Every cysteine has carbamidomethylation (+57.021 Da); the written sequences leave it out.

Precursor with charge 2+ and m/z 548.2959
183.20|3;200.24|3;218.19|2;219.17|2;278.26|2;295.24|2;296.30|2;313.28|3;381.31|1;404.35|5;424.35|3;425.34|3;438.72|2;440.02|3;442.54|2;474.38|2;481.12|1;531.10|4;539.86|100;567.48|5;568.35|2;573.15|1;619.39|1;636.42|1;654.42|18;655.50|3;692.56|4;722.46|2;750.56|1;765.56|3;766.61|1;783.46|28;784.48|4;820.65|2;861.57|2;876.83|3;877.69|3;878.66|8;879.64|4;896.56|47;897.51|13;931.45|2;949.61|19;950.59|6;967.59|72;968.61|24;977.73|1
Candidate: KAIESYWAK
P(correct): 0.99
Elemental formula: C52H78N12O14
Calculated monoisotopic mass: 1094.5760 Da
Cleavages seen: 8 of 8
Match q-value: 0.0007
Species: Staphylococcus aureus
Observed mass: 1094.577 Da
Stretches of unproven order: none
Fragment ions:
  967.59 y8
  896.56 y7
  783.46 y6
  968.61 y8 M+1
  949.61 b8
  654.42 y5
  897.51 y7 M+1
  878.66 b7
  404.35 y3
  567.48 y4
  784.48 y6 M+1
  692.56 b6
  879.64 b7 M+1
  425.34 b4-17
  765.56 y6-18
  313.28 b3
  183.20 b2-17
  424.35 b4-18
  655.50 y5 M+1
  295.24 b3-18
  218.19 y2
  568.35 y4 M+1
  636.42 y5-18
  766.61 y6-18 M+1

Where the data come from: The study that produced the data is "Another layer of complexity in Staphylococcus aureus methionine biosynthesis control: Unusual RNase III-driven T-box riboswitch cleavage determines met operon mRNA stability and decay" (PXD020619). In terms of species, the sample is from Staphylococcus aureus subsp. aureus str. Newman. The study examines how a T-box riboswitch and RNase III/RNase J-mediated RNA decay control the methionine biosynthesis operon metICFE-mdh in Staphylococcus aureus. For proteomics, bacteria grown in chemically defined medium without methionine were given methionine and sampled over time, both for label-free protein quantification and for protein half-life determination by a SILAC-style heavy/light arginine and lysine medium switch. Recorded for this sample: strain: Newman; material: cells; medium: chemically defined medium without methionine; treatment: methionine addition after methionine deprivation; dose: 10 mM methionine. Enzymatic digestion was performed using trypsin. Expect fragment mass errors of up to 0.5 m/z.